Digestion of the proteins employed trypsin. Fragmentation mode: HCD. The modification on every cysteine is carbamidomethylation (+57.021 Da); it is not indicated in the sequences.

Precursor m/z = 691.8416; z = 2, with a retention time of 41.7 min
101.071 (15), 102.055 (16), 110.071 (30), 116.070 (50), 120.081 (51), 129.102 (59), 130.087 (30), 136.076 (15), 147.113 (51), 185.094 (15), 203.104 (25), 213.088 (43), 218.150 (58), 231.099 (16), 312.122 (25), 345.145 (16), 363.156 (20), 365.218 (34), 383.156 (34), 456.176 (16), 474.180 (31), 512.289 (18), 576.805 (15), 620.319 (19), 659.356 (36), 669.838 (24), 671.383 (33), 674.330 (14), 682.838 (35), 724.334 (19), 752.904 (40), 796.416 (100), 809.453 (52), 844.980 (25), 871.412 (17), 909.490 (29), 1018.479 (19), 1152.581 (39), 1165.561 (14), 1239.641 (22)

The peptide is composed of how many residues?
The peptide has 11 residues.

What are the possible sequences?
* [Acetyl]-TSDQIHFFFAK 99%

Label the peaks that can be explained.
796.416,y6
129.102,y1-H2O
218.150,y2
120.081,imm(F)
147.113,y1
116.070,a1
213.088,b2-H2O
1152.581,y9
659.356,y5
682.838,precursor-H2O++
365.218,y3
474.180,b4
110.071,imm(H)
130.087,y1-NH3
909.490,y7
203.104,a2
1018.479,b8
724.334,b6
620.319,y10++
512.289,y4
456.176,b4-H2O
231.099,b2
576.805,y9++
101.071,imm(Q)